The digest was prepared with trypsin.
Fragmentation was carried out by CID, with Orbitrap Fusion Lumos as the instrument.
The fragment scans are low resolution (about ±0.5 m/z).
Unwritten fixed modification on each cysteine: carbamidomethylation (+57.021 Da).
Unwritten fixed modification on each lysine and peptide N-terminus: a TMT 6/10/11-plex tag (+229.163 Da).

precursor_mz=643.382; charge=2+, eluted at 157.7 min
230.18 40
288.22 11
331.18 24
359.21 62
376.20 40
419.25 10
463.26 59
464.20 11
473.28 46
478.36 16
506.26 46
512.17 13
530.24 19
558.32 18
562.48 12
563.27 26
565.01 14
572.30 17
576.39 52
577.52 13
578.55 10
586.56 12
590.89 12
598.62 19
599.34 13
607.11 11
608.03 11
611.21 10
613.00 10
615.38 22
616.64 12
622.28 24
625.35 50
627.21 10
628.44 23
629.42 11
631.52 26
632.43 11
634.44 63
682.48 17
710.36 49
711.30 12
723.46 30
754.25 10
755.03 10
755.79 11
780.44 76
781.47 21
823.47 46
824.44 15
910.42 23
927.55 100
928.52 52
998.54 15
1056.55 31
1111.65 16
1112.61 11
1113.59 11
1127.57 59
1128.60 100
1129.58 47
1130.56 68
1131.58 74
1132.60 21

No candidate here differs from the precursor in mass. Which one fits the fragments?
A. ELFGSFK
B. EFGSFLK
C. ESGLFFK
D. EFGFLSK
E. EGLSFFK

Answer: D
Matched ions (b and y): 5 for A, 9 for B, 6 for C, 12 for D and 6 for E.

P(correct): 99%
Annotated peaks:
* 927.55 = y6
* 780.44 = y5
* 634.44 = precursor-H2O++
* 359.21 = b1
* 463.26 = y2
* 928.52 = y6 isotope
* 576.39 = y3
* 710.36 = b4
* 506.26 = b2
* 823.47 = b5
* 376.20 = y1
* 723.46 = y4
* 563.27 = b3
* 331.18 = a1
* 910.42 = b6
* 781.47 = y5 isotope
* 478.36 = a2
* 824.44 = b5 isotope
* 577.52 = y3 isotope
* 711.30 = b4 isotope
* 464.20 = y2 isotope